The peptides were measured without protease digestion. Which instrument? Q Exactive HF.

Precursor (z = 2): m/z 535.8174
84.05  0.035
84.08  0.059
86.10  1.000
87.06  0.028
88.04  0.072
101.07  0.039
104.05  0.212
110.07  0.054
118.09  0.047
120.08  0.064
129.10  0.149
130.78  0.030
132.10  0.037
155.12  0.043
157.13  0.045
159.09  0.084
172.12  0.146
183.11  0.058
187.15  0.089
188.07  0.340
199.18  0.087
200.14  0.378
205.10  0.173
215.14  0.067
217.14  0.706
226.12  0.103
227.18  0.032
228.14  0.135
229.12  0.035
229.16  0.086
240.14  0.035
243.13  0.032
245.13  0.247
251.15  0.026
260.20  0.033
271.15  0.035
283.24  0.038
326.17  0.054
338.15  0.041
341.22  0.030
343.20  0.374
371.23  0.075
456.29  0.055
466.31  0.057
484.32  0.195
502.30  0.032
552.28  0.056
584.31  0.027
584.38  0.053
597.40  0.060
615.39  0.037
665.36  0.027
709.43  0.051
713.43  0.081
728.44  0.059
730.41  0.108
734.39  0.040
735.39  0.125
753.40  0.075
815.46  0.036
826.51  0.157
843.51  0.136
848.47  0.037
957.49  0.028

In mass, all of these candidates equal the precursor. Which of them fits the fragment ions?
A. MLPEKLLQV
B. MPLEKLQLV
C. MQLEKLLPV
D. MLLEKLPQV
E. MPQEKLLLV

Candidate D. b and y ions that find a matching peak: 3 for A, 1 for B, 2 for C, 8 for D and 1 for E.

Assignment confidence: 99%
Annotation: 118.09 [y1] | 343.20 [y3] | 456.29 [y4] | 584.38 [y5] | 713.43 [y6] | 826.51 [y7] | 245.13 [b2] | 728.44 [b6] | 228.14 [y2-H2O] | 229.12 [y2-NH3] | 326.17 [y3-NH3] | 217.14 [a2] | 199.18 [internal LL-CO] | 215.14 [internal LE-CO] | 226.12 [internal PQ] | 227.18 [internal LL] | 243.13 [internal LE] | 371.23 [internal LEK] | 484.32 [internal LLEK] | 84.05 [imm E-H2O] | 84.08 [imm K-NH3] | 86.10 [imm L/I] | 101.07 [imm Q] | 104.05 [imm M]